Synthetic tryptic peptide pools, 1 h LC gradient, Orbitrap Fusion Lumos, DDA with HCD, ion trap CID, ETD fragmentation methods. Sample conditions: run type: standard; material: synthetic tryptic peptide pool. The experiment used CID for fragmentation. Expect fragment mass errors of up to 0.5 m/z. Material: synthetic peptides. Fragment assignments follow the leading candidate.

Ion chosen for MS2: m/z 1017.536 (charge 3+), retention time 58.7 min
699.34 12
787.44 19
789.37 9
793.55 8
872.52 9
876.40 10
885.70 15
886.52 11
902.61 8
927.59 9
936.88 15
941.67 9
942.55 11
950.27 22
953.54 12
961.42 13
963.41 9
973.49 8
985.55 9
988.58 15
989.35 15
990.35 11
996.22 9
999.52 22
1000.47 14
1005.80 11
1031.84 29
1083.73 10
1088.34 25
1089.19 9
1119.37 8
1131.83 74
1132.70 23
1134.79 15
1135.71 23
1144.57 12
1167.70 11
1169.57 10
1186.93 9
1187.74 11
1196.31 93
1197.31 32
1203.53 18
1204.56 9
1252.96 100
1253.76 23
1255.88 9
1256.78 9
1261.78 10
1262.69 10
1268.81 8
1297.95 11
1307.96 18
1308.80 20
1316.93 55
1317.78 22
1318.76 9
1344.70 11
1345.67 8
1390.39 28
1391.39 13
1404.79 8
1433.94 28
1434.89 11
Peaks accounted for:
787.44 → y7+
789.37 → b7+
793.55 → y14++
876.40 → b8+
885.70 → y16++
902.61 → y8+
989.35 → b9+
990.35 → b9+ 13C
999.52 → y9-NH3+
1000.47 → y9-NH3+ 13C
1031.84 → y18++
1088.34 → y19++
1131.83 → y20++
1144.57 → y10+
1196.31 → y21++
1252.96 → y22++
1316.93 → y23++
1344.70 → y12+
1345.67 → y12+ 13C
1390.39 → y24++
1433.94 → y25++
Likeliest peptide: SPSFQLESLYEAIQLSLKNDQNSGLIR
Estimated probability: 0.99
Not ruled out: nothing close
Formula: C134H216N36O45; Backbone bonds with an ion: 14 of 26; Measured neutral mass: 3049.586 Da; Order not fixed by the main ion series: S1-P2, Y10-E11, A12-I13, Q14-L15, S16-L17, K18-N19, Q21-R27